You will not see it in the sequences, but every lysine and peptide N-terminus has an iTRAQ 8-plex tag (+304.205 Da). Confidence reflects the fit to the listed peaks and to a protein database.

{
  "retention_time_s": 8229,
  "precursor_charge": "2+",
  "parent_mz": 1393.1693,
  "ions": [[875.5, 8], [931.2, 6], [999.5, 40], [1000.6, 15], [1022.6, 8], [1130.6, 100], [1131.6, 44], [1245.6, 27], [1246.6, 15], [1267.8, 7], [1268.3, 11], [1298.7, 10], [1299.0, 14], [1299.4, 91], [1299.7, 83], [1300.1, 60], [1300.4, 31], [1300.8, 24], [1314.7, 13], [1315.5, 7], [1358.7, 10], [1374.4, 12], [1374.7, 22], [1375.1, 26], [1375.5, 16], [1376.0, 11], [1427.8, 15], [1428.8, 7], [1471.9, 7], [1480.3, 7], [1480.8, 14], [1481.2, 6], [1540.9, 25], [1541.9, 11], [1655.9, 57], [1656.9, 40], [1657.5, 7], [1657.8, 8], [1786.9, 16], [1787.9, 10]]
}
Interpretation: EQQNAFYEILN[+0.9840]MPNLNEEQR [90%]
Elemental formula: C113[13C]7H185N32[15N]O41S
Monoisotopic mass: 2784.3332 Da
Share of listed intensity explained: 50%
Cleavages seen: 7 of 19
Organism: Staphylococcus aureus
Order not shown by the fragments: E1-A5, Y7-E8, P13-R20
Peak annotations: 875.5 -> b5; 999.5 -> y8; 1000.6 -> y8 isotope; 1022.6 -> b6; 1130.6 -> y9; 1131.6 -> y9 isotope; 1245.6 -> y10; 1246.6 -> y10 isotope; 1314.7 -> b8; 1315.5 -> b8 isotope; 1358.7 -> y11; 1427.8 -> b9; 1428.8 -> b9 isotope; 1471.9 -> y12; 1540.9 -> b10; 1541.9 -> b10 isotope; 1655.9 -> b11; 1656.9 -> b11 isotope; 1786.9 -> b12; 1787.9 -> b12 isotope

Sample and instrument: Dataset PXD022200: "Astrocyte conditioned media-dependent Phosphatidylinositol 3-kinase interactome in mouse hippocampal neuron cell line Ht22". The sample analysed here came from Mus musculus. The study asks which proteins bind neuronal PI3K in response to astrocyte-secreted signals. The sample: strain: Ht22; material: cells; extract: PI3K p85 immunoprecipitate; mixed channels: astrocyte conditioned media x3, cell-free media x3, blocking-peptide negative control. Enzymatic digestion was performed using trypsin. Acquisition details: instrument Orbitrap Fusion, fragmentation CID. Fragment tolerance: 0.5 m/z.